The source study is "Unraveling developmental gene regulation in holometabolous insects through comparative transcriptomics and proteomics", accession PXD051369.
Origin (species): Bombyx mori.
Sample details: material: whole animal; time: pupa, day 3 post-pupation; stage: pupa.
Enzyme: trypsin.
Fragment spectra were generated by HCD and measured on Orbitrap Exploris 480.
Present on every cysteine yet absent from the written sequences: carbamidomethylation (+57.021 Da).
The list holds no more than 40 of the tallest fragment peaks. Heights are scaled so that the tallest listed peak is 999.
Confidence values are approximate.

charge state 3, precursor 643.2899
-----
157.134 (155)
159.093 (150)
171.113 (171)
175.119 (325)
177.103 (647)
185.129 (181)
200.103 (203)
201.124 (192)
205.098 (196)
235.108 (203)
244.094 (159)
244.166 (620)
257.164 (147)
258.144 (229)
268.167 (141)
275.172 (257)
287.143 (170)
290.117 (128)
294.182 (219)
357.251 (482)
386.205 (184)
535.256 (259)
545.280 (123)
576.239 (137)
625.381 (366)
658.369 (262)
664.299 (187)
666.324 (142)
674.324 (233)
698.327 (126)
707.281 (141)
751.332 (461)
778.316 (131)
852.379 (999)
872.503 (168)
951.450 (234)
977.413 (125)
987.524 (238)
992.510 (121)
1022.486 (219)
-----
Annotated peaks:
- 171.11: internal AV
- 177.10: a2+
- 200.10: internal AQ
- 201.12: internal VT
- 205.10: b2+
- 244.09: internal DQ
- 257.16: y2-H2O+
- 258.14: y2-NH3+
- 275.17: y2+
- 386.21: y3-H2O+
- 535.26: y4+
- 576.24: b5+
- 664.30: y5+
- 707.28: b6+
- 751.33: y6+
- 778.32: b7+
- 852.38: y7+
- 951.45: y8+
- 977.41: b9+
- 1022.49: y9+
Proposed peptides:
#1 GFDQQMAQAVTSEMEQK (99%)
Calculated monoisotopic mass: 1926.8452 Da | Cleavages seen: 11 of 16 | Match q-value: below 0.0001 | Stretches of unproven order: G1-F2, D3-Q5, M14-E15, Q16-K17